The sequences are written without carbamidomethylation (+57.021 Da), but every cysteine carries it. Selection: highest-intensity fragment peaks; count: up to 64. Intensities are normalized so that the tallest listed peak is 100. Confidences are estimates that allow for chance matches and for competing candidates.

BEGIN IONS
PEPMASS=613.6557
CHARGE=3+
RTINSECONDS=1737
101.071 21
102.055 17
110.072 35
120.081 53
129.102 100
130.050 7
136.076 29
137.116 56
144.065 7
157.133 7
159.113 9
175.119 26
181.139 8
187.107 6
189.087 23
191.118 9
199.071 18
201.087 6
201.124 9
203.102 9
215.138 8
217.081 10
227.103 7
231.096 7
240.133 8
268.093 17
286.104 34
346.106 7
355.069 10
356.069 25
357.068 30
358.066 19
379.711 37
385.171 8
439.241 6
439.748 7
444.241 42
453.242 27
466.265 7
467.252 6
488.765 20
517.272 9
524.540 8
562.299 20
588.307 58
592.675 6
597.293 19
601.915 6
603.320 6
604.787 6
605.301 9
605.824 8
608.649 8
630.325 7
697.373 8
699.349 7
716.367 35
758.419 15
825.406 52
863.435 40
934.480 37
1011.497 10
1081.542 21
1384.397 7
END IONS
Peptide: REKSEKFAFQAEVNR (99%)
Monoisotopic mass: 1837.9435 Da
Precursor mass error: +1.0 ppm
Explained intensity: 41%
Bonds covered: 8 of 14
Protein: Endoplasmin (HSP90B1, P14625)
Precursor neutral mass: 1837.945 Da
Residues whose order the peaks leave open: R1-E5, E12-N14
Peak assignments: 101.071 = Imm-Q | 102.055 = Imm-E | 120.081 = Imm-F | 175.119 = y1+ | 379.711 = b6++ | 444.241 = b7-H2O++ | 453.242 = b7++ | 488.765 = b8++ | 517.272 = y4+ | 562.299 = b9++ | 588.307 = y5+ | 630.325 = b5+ | 699.349 = y6-NH3+ | 716.367 = y6+ | 758.419 = b6+ | 863.435 = y7+ | 934.480 = y8+ | 1081.542 = y9+

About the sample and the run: The specimen is from Homo sapiens. Conditions of this sample: strain: MCF-7; material: cell lysate; method: SILAC, Q Exactive; silac pair: MCF-7 vs MCF-7 control. Ion dissociation was performed by HCD.